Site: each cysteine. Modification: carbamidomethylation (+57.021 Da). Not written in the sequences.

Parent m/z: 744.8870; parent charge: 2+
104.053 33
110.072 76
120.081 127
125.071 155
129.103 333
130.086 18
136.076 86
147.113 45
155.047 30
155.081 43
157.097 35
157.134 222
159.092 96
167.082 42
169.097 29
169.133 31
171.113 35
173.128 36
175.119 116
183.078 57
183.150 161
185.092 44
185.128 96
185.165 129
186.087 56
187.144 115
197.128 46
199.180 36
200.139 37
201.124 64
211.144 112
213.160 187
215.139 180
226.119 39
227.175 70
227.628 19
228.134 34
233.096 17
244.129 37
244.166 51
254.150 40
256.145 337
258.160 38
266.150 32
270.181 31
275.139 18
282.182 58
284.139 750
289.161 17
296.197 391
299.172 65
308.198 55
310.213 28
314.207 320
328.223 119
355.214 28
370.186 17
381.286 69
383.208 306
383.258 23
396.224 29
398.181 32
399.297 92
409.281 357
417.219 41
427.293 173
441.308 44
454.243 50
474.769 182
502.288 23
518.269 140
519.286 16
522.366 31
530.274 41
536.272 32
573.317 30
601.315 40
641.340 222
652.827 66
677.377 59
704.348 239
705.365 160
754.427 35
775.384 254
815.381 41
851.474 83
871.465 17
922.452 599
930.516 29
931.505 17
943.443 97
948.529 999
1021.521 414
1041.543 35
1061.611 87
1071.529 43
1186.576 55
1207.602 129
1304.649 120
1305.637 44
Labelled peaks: y1+ 175.119 | y2+ 289.161 | y3+ 417.219 | y4+ 518.269 | y5+ 704.348 | y6+ 775.384 | y7+ 922.452 | y8+ 1021.521 | y9+ 1207.602 | y10+ 1304.649 | y10++ 652.827 | b2+ 185.128 | b3+ 282.182 | a2+ 157.134 | internal PWV 383.208 | internal PWVF 530.274 | internal PWVFA 601.315 | imm F 120.081 | imm W 159.092
Peptide call: AIPWVFAWTQNR (good)
Formula: C72H101N19O16
Theoretical neutral mass: 1487.7674 Da
Cleavages seen: 10 of 11
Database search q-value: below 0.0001
Protein match: Phosphoenolpyruvate carboxylase (ppc, Q1D3N4)
Taxon: Myxococcus xanthus
Observed mass: 1487.759 Da

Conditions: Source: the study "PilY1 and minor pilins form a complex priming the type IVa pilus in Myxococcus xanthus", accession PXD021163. Source organism: Myxococcus xanthus DK 1622. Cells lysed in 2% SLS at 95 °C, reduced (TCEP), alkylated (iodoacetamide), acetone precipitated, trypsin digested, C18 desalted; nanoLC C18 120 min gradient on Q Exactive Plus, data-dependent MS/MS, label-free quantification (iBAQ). Sample conditions: strain: DK1622 derivative. The digest was prepared with trypsin.